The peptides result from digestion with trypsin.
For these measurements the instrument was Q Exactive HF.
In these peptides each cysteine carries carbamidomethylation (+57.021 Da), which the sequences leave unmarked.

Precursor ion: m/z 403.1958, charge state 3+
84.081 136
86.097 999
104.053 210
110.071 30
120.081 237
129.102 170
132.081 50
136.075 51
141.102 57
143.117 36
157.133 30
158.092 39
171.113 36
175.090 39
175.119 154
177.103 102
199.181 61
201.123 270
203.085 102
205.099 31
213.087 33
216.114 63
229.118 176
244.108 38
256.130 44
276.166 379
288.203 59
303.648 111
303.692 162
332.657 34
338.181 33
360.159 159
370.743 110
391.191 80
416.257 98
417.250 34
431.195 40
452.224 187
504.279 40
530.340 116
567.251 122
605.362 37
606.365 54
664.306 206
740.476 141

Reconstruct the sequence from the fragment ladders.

In neutral form, the 3+ precursor at m/z 403.1958 has a mass of 1206.566 Da.

y series, read from the C-terminus, beginning at water plus a proton (19.018):
y1 175.119: +156.101 = R
y2 338.181: +163.062 = Y
y3 452.224: +114.043 = N
y4 567.251: +115.027 = D
y5 664.306: +97.055 = P
Going from the last y ion to the whole peptide (MH+): 543.27 = unidentified residues

b-ion ladder, read starting at the N-terminus, from a single proton (1.007):
b2 229.118: +228.111 = a gap consistent with D + L/I, or E + V, or M + P
b3 360.159: +131.041 = M
b4 431.195: +71.036 = A

b 431.195 plus y 664.306 differs from the neutral mass plus two protons by 113.08 = L/I

Putting the steps together: <228.111>MALPDNYR. This is not a full sequence. L is written for L/I.

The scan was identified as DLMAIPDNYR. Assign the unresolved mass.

The gap of 228.111 is DL, calculated 228.111.
Its calculated mass is 1206.570 Da, and the precursor gives 1206.566.

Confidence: firm
Peak labels: imm(L/I) (86.097) | imm(M) (104.053) | imm(Y) (136.075) | y1-NH3 (158.092) | int MA-CO (175.090) | y1 (175.119) | a2 (201.123) | int MA (203.085) | int PD (213.087) | b2 (229.118) | y5 2+ (332.657) | y2 (338.181) | b3 (360.159) | b4 (431.195) | y3 (452.224) | y4 (567.251) | y5 (664.306)